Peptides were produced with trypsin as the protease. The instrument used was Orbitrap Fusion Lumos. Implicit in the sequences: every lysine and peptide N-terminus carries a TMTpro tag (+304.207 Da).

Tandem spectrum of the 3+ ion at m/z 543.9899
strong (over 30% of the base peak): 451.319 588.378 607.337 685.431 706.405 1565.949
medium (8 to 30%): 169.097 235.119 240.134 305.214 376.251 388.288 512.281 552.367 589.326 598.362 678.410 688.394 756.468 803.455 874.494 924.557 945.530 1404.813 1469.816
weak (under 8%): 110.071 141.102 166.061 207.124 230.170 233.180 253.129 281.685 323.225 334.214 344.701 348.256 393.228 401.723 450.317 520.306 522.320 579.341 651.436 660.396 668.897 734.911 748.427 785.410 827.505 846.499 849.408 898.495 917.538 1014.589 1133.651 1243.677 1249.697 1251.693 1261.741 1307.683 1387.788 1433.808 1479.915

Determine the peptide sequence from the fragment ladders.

For the precursor at m/z 543.9899 in charge state 3+, the neutral mass is 1628.948 Da.

y ladder from the C-terminus, baseline water + proton = 19.018:
y1 451.319: +432.301 = K(+304.21)
y2 588.378: +137.059 = H
y3 685.431: +97.053 = P
y4 756.468: +71.037 = A
y5 827.505: +71.037 = A
y6 924.557: +97.052 = P
The whole peptide (MH+) lies 705.40 above the last y ion, matching a gap that this step does not resolve

b ions, from the N-terminus, starting at a proton (1.007):
b1 376.251: +375.244 = A with the terminal +304.21
b3 520.306: +144.055 = a gap that could be G + S
b4 607.337: +87.031 = S
b5 706.405: +99.068 = V
b6 803.455: +97.050 = P
b7 874.494: +71.039 = A
b8 945.530: +71.036 = A
Going from the last b ion to the whole peptide (MH+ minus water): 666.41 = a gap that this step does not resolve

The steps fix A{144.055}SVPAAPHK, where a mass stands for residues that they leave open.

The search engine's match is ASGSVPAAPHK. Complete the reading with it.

Gap 144.055 -> SG (144.053)
Its calculated mass is 1628.950 Da, and the precursor gives 1628.948.

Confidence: firm, 99%
Fragment ions: 685.431 is y(3) | 706.405 is b(5) | 588.378 is y(2) | 451.319 is y(1) | 607.337 is b(4) | 924.557 is y(6) | 678.410 is a(5) | 589.326 is b(4)-H2O | 874.494 is b(7) | 945.530 is b(8) | 688.394 is b(5)-H2O | 169.097 is int. PA | 235.119 is int. PH | 240.134 is int. PAA | 305.214 is cleaved tag | 803.455 is b(6) | 756.468 is y(4) | 376.251 is b(1) | 110.071 is Imm-H | 520.306 is b(3) | 141.102 is int. PA-CO | 579.341 is a(4) | 207.124 is int. PH-CO | 846.499 is a(7) | 827.505 is y(5) | 348.256 is a(1) | 917.538 is a(8)